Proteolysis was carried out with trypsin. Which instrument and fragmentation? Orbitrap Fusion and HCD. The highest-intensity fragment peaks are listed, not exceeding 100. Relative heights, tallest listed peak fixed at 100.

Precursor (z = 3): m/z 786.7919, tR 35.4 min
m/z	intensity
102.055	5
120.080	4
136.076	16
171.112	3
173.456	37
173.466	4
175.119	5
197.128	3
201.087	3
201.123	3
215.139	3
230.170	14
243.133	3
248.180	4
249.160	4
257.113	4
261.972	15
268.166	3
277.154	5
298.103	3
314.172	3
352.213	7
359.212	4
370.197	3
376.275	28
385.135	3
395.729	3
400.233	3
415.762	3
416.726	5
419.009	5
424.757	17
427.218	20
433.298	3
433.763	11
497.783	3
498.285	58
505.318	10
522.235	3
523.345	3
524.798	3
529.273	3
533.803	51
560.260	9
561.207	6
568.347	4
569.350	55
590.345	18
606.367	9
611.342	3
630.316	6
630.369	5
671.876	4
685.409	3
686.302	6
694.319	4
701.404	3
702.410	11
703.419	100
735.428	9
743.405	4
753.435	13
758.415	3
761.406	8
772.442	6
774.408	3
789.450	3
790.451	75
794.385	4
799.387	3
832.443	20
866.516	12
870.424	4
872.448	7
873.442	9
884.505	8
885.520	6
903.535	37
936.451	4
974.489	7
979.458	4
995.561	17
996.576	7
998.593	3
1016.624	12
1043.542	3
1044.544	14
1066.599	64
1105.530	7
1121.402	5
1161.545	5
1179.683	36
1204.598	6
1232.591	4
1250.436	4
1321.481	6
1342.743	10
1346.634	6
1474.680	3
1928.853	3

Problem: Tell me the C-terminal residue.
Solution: Lysine, written K.

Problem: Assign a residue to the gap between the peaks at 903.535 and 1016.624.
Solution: gap=113.089; residue=leucine or isoleucine (L/I); residue mass=113.084

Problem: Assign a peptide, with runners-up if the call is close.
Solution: [TMT6plex]-EPIPSLEAIYLLSPTEK[TMT6plex]
Confidence: 99%

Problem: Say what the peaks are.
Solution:
| m/z | ion |
|---|---|
| 376.275 | y1 |
| 505.318 | y2 |
| 606.367 | y3 |
| 703.419 | y4 |
| 352.213 | y4++ |
| 790.451 | y5 |
| 395.729 | y5++ |
| 903.535 | y6 |
| 1016.624 | y7 |
| 590.345 | y8++ |
| 359.212 | b1 |
| 569.350 | b3 |
| 753.435 | b5 |
| 866.516 | b6 |
| 995.561 | b7 |
| 1066.599 | b8 |
| 1179.683 | b9 |
| 1342.743 | b10 |
| 685.409 | y4-H2O |
| 772.442 | y5-H2O |
| 885.520 | y6-H2O |
| 735.428 | b5-H2O |
| 201.087 | int EA |
| 201.123 | int SL |
| 215.139 | int LE-CO |
| 243.133 | int LE |
| 249.160 | int IY-CO |
| 277.154 | int IY |
| 314.172 | int LEA |
| 427.218 | int PSLE |
| 611.342 | int PSLEAI |
| 102.055 | Imm-E |
| 136.076 | Imm-Y |
| 230.170 | intact tag |